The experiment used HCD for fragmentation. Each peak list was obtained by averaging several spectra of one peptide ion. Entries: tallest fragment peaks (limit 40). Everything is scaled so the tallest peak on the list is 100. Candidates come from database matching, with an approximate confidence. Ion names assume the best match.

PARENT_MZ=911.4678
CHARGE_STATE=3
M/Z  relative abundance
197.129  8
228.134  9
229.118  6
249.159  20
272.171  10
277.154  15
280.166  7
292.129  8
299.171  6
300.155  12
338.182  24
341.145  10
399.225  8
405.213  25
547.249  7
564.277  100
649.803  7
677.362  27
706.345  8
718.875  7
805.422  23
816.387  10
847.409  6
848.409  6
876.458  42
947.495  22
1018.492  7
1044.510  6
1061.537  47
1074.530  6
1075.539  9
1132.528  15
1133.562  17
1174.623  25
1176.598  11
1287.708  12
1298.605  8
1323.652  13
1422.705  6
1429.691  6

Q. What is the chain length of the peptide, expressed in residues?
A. Residues: 24.

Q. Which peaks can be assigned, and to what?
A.
338.182: y(2)
564.277: y(4)
677.362: y(5)
805.422: y(6)
876.458: y(7)
947.495: y(8)
1061.537: y(9)
1174.623: y(10)
1287.708: y(11)
277.154: b(2)
405.213: b(3)
816.387: b(7)
1018.492: b(9)
1132.528: b(10)
547.249: y(4)-NH3
1044.510: y(9)-NH3
1298.605: b(12)-H2O
249.159: a(2)
228.134: internal LN
292.129: internal YQ
299.171: internal LNA
341.145: internal PQD

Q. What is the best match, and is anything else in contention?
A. LYQPQDATTNPSL[Oxidation]ILNAAQIPEYR
Conf.: firm, 99%

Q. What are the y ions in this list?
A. y2, y4, y5, y6, y7, y8, y9, y10 and y11.